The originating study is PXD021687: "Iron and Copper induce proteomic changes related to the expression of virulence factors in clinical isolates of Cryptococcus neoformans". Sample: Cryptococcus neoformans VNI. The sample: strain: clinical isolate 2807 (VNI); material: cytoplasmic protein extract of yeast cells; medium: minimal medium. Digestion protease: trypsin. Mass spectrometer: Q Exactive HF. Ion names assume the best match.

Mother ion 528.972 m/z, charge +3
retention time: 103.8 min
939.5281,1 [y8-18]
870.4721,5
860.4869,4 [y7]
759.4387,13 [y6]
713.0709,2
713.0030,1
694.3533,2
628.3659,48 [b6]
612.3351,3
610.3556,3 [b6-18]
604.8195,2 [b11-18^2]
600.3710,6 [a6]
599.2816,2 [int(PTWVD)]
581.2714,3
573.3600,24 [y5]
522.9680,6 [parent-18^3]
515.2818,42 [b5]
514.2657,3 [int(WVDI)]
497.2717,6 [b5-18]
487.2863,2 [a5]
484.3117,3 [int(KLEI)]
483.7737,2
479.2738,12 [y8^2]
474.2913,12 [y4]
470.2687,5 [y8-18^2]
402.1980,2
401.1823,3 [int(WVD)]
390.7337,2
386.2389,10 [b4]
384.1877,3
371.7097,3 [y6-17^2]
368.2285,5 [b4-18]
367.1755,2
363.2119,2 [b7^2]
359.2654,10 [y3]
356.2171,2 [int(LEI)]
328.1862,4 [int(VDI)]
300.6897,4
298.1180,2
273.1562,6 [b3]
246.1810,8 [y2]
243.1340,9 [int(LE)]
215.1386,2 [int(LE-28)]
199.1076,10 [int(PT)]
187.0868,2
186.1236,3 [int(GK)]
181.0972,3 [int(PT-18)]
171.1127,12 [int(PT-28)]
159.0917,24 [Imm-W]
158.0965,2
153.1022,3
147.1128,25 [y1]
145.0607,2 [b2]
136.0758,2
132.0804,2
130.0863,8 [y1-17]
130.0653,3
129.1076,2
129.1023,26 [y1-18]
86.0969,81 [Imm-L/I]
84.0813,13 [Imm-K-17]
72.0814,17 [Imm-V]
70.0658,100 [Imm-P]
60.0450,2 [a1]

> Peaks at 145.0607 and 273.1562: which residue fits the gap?
The gap is 128.0955, which matches lysine (K), residue mass 128.0950.

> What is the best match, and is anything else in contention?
{"SGKLEIPTWVDIVK": "near certain, 99%"}

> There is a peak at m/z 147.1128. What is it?
m/z 147.1128 corresponds to y1, i.e. the last residue (K), charge 1+.

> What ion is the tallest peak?
At m/z 70.0658: Imm-P, corresponding to the immonium ion of proline.

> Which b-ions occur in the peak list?
b2, b3, b4, b5, b6 and b7.

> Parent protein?
Small subunit ribosomal protein S19e (CNAG_03000, J9VH03), residues 23 to 36.